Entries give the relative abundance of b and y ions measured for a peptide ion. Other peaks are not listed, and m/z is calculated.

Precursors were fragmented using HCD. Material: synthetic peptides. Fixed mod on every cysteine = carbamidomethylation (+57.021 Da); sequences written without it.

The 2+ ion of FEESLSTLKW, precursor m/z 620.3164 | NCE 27
205.097; 320 <y1>
277.118; 809 <b2>
333.192; 250 <y2>
406.161; 170 <b3>
446.276; 70 <y3>
493.193; 70 <b4>
546.782; 20 <y9(2+)>
547.324; 100 <y4>
606.277; 40 <b5>
634.356; 370 <y5>
693.309; 20 <b6>
747.440; 160 <y6>
794.357; 20 <b7>
834.472; 380 <y7>
907.441; 20 <b8>
963.515; 999 <y8>
1035.536; 60 <b9>
1092.557; 230 <y9>

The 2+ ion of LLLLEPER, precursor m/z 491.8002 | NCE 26
175.119; 30 <y1>
227.175; 719 <b2>
340.259; 180 <b3>
378.716; 100 <y6(2+)>
401.214; 260 <y3>
435.258; 20 <y7(2+)>
453.344; 20 <b4>
530.257; 380 <y4>
582.386; 10 <b5>
643.341; 589 <y5>
756.425; 999 <y6>
869.509; 90 <y7>

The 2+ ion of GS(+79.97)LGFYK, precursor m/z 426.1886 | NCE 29
147.113; 260 <y1>
225.027; 10 <b2>
310.176; 290 <y2>
314.179; 20 <y5(2+)>
457.245; 90 <y3>
514.266; 999 <y4>
627.350; 70 <y5>

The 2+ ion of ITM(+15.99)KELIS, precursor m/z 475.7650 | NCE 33
106.050; 330 <y1>
215.139; 210 <b2>
219.134; 180 <y2>
310.160; 100 <b5(2+)>
362.174; 70 <b3>
366.702; 100 <b6(2+)>
490.269; 170 <b4>
589.356; 150 <y5>
619.312; 809 <b5>
732.396; 999 <b6>
736.391; 110 <y6>
837.439; 200 <y7>
845.480; 30 <b7>

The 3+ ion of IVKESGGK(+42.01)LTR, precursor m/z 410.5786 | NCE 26
175.119; 80 <y1>
195.129; 30 <y3(2+)>
213.160; 70 <b2>
276.167; 240 <y2>
280.182; 60 <y4(2+)>
308.692; 30 <y5(2+)>
337.203; 20 <y6(2+)>
389.251; 500 <y3>
470.297; 30 <b4>
509.288; 999 <y9(2+)>
557.329; 20 <b5>
558.822; 649 <y10(2+)>
614.351; 20 <b6>
616.378; 60 <y5>
671.372; 20 <b7>
673.399; 90 <y6>
760.431; 300 <y7>
841.478; 40 <b8>
889.474; 420 <y8>

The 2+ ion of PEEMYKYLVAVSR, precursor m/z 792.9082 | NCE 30
175.119; 90 <y1>
227.103; 470 <b2>
262.151; 120 <y2>
356.145; 859 <b3>
361.219; 80 <y3>
432.257; 270 <y4>
468.287; 30 <y8(2+)>
487.186; 410 <b4>
531.325; 270 <y5>
549.819; 40 <y9(2+)>
615.339; 60 <y10(2+)>
644.409; 400 <y6>
650.249; 190 <b5>
679.860; 380 <y11(2+)>
744.382; 270 <y12(2+)>
778.344; 130 <b6>
807.472; 999 <y7>
935.567; 659 <y8>
941.407; 90 <b7>
1054.491; 70 <b8>
1098.631; 539 <y9>
1153.560; 60 <b9>
1224.597; 30 <b10>
1229.671; 240 <y10>
1323.665; 20 <b11>
1358.714; 200 <y11>
1487.756; 40 <y12>

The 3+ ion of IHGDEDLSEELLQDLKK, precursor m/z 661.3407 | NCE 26
147.113; 100 <y1>
251.150; 350 <b2>
275.208; 60 <y2>
372.734; 20 <y6(2+)>
388.292; 30 <y3>
429.276; 20 <y7(2+)>
503.319; 30 <y4>
558.319; 70 <y9(2+)>
563.238; 90 <b10(2+)>
601.835; 20 <y10(2+)>
619.780; 30 <b11(2+)>
631.377; 140 <y5>
658.377; 70 <y11(2+)>
667.268; 100 <b6>
715.891; 60 <y12(2+)>
744.461; 170 <y6>
780.352; 120 <b7>
797.865; 60 <b14(2+)>
837.925; 70 <y14(2+)>
857.545; 100 <y7>
866.436; 999 <y15(2+)>
934.965; 110 <y16(2+)>
986.588; 70 <y8>
996.427; 60 <b9>
1115.631; 20 <y9>
1125.469; 110 <b10>
1238.554; 60 <b11>

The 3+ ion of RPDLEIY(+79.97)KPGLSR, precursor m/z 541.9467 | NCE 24
175.119; 60 <y1>
254.161; 310 <b2>
262.151; 30 <y2>
265.158; 190 <y5(2+)>
329.206; 80 <y6(2+)>
369.188; 130 <b3>
375.235; 20 <y3>
432.257; 30 <y4>
450.721; 110 <y7(2+)>
482.272; 30 <b4>
484.218; 20 <b7(2+)>
507.263; 190 <y8(2+)>
529.309; 999 <y5>
548.265; 90 <b8(2+)>
596.792; 60 <b9(2+)>
611.315; 240 <b5>
628.326; 230 <y10(2+)>
657.404; 50 <y6>
681.844; 30 <b11(2+)>
685.839; 490 <y11(2+)>
724.399; 280 <b6>
734.366; 80 <y12(2+)>
900.434; 90 <y7>
967.428; 340 <b7>
1095.523; 70 <b8>

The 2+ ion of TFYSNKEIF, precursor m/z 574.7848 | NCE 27
166.086; 579 <y1>
249.123; 669 <b2>
279.170; 80 <y2>
412.187; 60 <b3>
435.703; 110 <b7(2+)>
450.727; 50 <y7(2+)>
492.245; 20 <b8(2+)>
499.219; 20 <b4>
524.261; 20 <y8(2+)>
536.308; 50 <y4>
613.262; 10 <b5>
650.351; 80 <y5>
737.383; 330 <y6>
741.357; 60 <b6>
870.399; 569 <b7>
900.446; 999 <y7>
983.483; 370 <b8>
1047.515; 30 <y8>